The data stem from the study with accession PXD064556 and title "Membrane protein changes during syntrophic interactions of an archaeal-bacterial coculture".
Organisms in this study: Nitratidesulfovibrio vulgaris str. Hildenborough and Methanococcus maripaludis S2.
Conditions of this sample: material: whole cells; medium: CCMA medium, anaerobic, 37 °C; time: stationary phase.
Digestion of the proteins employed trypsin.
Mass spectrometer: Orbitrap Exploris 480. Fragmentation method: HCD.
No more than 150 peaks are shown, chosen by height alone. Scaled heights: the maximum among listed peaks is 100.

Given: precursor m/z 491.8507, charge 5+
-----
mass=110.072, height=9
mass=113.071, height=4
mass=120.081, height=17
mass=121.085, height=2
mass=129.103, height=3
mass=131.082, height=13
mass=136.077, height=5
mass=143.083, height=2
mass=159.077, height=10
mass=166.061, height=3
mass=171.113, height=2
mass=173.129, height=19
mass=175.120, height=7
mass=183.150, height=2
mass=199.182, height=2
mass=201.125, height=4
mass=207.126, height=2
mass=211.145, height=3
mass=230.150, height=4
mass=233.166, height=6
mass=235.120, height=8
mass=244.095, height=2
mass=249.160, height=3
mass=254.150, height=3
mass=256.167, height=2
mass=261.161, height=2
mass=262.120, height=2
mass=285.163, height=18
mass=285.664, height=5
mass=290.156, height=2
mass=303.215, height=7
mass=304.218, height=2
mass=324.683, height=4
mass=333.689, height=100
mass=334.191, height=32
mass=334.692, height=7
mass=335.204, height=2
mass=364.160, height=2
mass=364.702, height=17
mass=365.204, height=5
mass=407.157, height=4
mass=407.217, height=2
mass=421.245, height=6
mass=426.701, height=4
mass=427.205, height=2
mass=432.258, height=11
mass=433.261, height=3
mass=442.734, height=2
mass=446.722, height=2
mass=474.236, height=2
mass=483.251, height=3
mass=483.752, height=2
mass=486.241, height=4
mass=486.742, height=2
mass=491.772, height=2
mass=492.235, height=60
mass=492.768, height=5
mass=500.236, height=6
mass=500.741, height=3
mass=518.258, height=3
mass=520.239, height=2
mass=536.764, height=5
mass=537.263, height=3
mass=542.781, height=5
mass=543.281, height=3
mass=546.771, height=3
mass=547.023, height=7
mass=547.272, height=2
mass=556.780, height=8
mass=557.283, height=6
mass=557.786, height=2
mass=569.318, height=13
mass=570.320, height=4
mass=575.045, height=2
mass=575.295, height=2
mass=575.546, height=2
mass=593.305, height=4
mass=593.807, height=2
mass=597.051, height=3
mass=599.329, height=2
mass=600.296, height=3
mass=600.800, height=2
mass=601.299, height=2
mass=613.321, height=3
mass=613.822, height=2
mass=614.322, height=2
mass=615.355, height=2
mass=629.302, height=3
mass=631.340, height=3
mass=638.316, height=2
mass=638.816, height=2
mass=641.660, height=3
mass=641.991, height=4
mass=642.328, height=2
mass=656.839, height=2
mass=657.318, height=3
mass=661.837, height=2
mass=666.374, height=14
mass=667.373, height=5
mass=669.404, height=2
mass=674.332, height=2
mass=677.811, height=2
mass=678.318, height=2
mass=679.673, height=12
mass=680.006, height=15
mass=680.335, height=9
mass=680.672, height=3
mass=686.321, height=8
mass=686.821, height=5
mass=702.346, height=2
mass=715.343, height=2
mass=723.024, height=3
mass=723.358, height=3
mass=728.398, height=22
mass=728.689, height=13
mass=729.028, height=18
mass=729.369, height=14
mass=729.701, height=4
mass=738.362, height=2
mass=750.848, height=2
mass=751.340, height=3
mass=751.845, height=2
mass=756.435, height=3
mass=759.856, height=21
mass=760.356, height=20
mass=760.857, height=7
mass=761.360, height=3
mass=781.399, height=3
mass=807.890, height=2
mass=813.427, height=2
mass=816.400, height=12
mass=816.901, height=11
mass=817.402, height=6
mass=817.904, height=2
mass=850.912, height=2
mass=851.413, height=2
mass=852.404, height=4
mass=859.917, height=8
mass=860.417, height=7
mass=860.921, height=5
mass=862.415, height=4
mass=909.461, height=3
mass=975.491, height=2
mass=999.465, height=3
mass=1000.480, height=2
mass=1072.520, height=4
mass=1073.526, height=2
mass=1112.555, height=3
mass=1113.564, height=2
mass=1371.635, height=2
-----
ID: ASLFNTDRIDHLYQDPHEKR
P(correct): 0.99
Modified residues: none
Chemical formula: C107H163N33O34
Mass error: +5.3 ppm
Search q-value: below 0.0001
From protein: GDP-mannose 4,6-dehydratase (gmd, Q72EX0)
Protein's organism: Nitratidesulfovibrio vulgaris
Order taken from the database: A1-S2, T6-D10
Identified fragments: 175.120 -> y1, 303.215 -> y2, 432.258 -> y3, 569.318 -> y4, 285.163 -> y4++, 666.374 -> y5, 333.689 -> y5++, 781.399 -> y6, 909.461 -> y7, 1072.520 -> y8, 536.764 -> y8++, 593.305 -> y9++, 661.837 -> y10++, 641.660 -> y15+++, 679.673 -> y16+++, 728.689 -> y17+++, 159.077 -> b2, 324.683 -> y5-H2O++, 446.722 -> y7-NH3++, 254.150 -> b3-H2O, 131.082 -> a2, 173.129 -> internal SL-CO, 201.125 -> internal SL, 207.126 -> internal PH-CO, 233.166 -> internal LF-CO, 235.120 -> internal PH, 244.095 -> internal QD, 261.161 -> internal LF, 262.120 -> internal FN, 364.160 -> internal PHE, 407.157 -> internal YQD, 520.239 -> internal LYQD, 110.072 -> Imm-H, 120.081 -> Imm-F, 136.077 -> Imm-Y, 121.085 -> Imm-F isotope, 285.664 -> y4++ isotope, 304.218 -> y2 isotope, 334.191 -> y5++ isotope, 334.692 -> y5++ 2nd isotope, 433.261 -> y3 isotope, 537.263 -> y8++ isotope, 570.320 -> y4 isotope, 593.807 -> y9++ isotope, 641.991 -> y15+++ isotope, 642.328 -> y15+++ 2nd isotope, 667.373 -> y5 isotope, 680.006 -> y16+++ isotope, 680.335 -> y16+++ 2nd isotope, 680.672 -> y16+++ 3rd isotope, 729.028 -> y17+++ isotope, 729.369 -> y17+++ 2nd isotope, 729.701 -> y17+++ 3rd isotope, 1073.526 -> y8 isotope
Looks chimeric with: AALPLEVDR (2+, m/z 492.28): 143.083 -> b2, 256.167 -> b3, 518.258 -> y4, 631.340 -> y5, 728.398 -> y6